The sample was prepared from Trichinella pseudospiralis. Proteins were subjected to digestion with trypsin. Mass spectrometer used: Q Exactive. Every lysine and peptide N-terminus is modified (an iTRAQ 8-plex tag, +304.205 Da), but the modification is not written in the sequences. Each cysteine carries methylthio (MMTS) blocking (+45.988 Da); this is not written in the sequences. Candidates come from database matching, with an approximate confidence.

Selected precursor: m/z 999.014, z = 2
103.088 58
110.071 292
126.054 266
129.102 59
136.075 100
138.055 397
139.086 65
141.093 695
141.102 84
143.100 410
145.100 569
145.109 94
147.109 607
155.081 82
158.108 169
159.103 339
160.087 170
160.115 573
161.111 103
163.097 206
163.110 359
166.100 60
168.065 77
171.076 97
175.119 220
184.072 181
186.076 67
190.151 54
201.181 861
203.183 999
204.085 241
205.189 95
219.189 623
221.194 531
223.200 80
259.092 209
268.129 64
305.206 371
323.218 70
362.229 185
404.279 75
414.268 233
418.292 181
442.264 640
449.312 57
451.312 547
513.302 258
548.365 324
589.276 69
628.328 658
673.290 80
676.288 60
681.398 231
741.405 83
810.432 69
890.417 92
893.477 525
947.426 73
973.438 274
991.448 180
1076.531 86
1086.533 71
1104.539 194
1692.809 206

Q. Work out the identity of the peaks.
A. 451.312 = y1, 681.398 = y3, 893.477 = y5, 442.264 = b1, 513.302 = b2, 628.328 = b3, 741.405 = b4, 991.448 = b6, 1104.539 = b7, 973.438 = b6-H2O, 1086.533 = b7-H2O, 414.268 = a1, 110.071 = imm H, 305.206 = cleaved tag

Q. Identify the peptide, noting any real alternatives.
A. HADICTLPDTEK, high

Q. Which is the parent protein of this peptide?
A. Albumin (ALB, P02769, Bos taurus), residues 533 to 544.